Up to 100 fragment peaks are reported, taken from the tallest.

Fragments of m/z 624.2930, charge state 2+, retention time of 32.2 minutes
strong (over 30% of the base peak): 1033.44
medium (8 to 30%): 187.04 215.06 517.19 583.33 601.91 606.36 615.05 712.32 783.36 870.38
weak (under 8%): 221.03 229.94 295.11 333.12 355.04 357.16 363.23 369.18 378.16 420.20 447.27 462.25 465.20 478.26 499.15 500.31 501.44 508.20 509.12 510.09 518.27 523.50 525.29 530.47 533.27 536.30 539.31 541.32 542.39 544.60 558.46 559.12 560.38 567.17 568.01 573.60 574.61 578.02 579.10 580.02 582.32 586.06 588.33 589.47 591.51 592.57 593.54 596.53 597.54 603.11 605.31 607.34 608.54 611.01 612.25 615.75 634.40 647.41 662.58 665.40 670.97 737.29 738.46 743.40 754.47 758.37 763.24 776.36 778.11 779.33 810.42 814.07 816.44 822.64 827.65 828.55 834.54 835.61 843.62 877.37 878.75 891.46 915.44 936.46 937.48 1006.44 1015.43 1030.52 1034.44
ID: TIYSAEYSDAK
Reliability: 99%
Modifications: none
Elemental formula: C55H82N12O21
Monoisotopic mass: 1246.5717 Da
Mass error: -0.2 ppm
Matched intensity: 56%
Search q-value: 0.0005
Order not shown by the fragments: T1-I2, D9-K11
Assigned peaks:
  187.04 a2
  215.06 b2
  333.12 y3
  378.16 b3
  420.20 y4
  465.20 b4
  517.19 y9++
  536.30 b5
  583.33 y5
  615.05 precursor-H2O++
  665.40 b6
  712.32 y6
  783.36 y7
  870.38 y8
  915.44 b8
  1015.43 y9-H2O
  1033.44 y9
  1034.44 y9 13C

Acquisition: The proteins were cleaved with trypsin. Measured on LTQ Orbitrap Velos (CID). Fragment masses are of low resolution, good to about 0.5 m/z.